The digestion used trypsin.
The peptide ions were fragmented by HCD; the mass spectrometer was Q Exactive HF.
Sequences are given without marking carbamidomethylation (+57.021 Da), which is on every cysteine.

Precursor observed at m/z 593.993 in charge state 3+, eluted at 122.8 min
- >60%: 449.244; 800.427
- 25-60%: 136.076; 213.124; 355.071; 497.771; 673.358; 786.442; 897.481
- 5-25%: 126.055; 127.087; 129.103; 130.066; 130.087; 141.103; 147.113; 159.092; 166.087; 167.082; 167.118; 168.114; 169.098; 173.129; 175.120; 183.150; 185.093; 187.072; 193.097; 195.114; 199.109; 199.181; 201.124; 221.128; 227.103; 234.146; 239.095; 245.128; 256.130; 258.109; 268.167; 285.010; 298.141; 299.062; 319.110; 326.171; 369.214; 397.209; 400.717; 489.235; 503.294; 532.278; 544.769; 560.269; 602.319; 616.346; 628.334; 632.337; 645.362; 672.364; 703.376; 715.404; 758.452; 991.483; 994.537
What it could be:
* APQ(+0.98)VYILPPPAEQLSR (confidence 0.98)
Modifications: deamidation on Q3
Formula: C82H130N20O24
Calculated mass: 1778.9567 Da
Intensity explained: 65%
Bonds covered: 12 of 15
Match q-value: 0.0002
Measured neutral mass: 1778.957 Da
Order taken from the database: A1-P2, Q13-S15
Matched peaks: 136.076 is Y immonium; 141.103 is a2; 167.118 is internal PP-CO; 169.098 is b2; 173.129 is internal LS-CO; 175.120 is y1; 195.114 is internal PP; 199.109 is internal PQ(+0.98)-CO; 201.124 is internal LS; 227.103 is internal PQ(+0.98); 245.128 is y2-NH3; 258.109 is internal EQ; 298.141 is b3; 326.171 is internal PQ(+0.98)V; 369.214 is a4; 397.209 is b4; 400.717 is y7^2; 449.244 is y8^2; 489.235 is internal PQ(+0.98)VY; 497.771 is y9^2; 503.294 is y4; 532.278 is a5; 560.269 is b5; 602.319 is internal PQ(+0.98)VYI; 632.337 is y5; 645.362 is a6; 673.358 is b6; 703.376 is y6; 715.404 is internal PQ(+0.98)VYIL; 758.452 is a7; 786.442 is b7; 800.427 is y7; 897.481 is y8; 994.537 is y9